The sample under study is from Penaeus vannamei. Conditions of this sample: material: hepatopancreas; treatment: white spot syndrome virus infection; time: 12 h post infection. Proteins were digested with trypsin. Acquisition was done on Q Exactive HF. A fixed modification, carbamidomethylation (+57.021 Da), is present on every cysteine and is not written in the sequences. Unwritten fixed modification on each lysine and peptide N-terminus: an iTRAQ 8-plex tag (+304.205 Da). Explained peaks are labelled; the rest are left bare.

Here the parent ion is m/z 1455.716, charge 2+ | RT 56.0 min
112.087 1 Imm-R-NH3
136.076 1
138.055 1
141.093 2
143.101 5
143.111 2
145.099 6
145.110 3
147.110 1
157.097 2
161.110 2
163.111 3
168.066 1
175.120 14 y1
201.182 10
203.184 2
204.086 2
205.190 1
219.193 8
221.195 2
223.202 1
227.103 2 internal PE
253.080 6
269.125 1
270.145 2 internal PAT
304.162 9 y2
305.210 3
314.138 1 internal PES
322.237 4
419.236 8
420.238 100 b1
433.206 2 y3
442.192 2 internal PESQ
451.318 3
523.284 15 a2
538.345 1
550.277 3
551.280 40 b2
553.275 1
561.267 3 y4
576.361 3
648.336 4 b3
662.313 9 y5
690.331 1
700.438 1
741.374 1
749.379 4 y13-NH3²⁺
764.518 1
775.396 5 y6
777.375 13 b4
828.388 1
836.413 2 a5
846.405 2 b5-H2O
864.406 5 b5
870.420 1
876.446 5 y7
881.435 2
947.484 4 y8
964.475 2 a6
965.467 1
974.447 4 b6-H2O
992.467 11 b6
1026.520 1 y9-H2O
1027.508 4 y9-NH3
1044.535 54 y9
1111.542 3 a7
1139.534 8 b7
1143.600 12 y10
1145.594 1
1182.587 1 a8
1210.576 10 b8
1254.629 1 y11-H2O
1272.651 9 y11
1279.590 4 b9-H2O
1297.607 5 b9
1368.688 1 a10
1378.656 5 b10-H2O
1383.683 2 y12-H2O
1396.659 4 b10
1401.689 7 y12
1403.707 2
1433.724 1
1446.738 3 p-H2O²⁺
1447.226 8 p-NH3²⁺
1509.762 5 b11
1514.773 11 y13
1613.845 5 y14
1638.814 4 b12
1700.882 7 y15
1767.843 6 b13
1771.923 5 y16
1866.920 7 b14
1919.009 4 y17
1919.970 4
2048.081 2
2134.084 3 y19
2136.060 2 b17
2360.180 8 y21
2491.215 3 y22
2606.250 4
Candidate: DMPESQFASVLEEVPATLTQEER - almost certain, 99%
Modified residues: only the fixed ones | Formula: C118[13C]7H200N31[15N]O45S | Calculated mass: 2909.4271 Da | Bonds covered: 22 of 22 | Measured neutral mass: 2909.417 Da